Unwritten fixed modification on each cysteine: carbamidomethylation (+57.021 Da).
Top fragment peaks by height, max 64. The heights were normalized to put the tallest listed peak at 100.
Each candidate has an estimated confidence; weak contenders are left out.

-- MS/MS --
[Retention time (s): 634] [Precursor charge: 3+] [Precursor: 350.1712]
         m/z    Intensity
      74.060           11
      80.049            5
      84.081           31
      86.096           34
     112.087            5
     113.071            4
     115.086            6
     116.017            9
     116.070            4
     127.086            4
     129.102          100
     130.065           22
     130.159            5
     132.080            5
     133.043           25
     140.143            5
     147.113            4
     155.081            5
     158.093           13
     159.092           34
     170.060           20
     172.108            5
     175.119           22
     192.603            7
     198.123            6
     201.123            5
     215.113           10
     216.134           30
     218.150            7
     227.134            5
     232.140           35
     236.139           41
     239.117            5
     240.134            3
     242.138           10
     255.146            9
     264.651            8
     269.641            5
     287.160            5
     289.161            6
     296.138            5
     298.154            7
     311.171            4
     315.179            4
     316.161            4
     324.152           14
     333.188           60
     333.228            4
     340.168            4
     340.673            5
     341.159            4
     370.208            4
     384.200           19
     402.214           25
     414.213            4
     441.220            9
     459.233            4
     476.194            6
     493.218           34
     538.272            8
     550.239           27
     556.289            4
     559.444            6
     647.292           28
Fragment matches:
- y1+ +R, 175.119
- y2+ +G, 232.140
- y3+ +T, 333.188
- y4+ +C, 493.218
- y5+ +G, 550.239
- y6+ +P, 647.292
- y6++, 324.152
- b2+ +SK, 216.134
- b3+ +W, 402.214
- b5+ +PG, 556.289
- y1-NH3+, 158.093
- y2-NH3+, 215.113
- y3-H2O+, 315.179
- y3-NH3+, 316.161
- y4-NH3+, 476.194
- b2-H2O+, 198.123
- b3-H2O+, 384.200
- b3-H2O++, 192.603
- b5-H2O+, 538.272
- b5-H2O++, 269.641
- int(PG-CO), 127.086
- int(PG), 155.081
- int(WPG), 341.159
- imm T, 74.060
- imm K-NH3, 84.081
- imm R-NH3, 112.087
- imm C(cam), 133.043
- imm W, 159.092
First choice: SKWPGCTGR
Confidence: 98%
Elemental formula: C44H69N15O13S | Calculated mass: 1047.4920 Da | Matched intensity: 55% | Cleavages seen: 7 of 8 | Stretches of unproven order: S1-K2

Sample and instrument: Conditions of this sample: organism: Arabidopsis thaliana; strain: Columbia; material: native 2D gel piece of submerged culture medium; genotype: wild type; medium: B5 liquid medium with 1% sucrose; extract: in-gel Lys-C/trypsin digest. Proteolytic enzyme: trypsin. The instrument in this experiment was Q Exactive; ions were fragmented by HCD.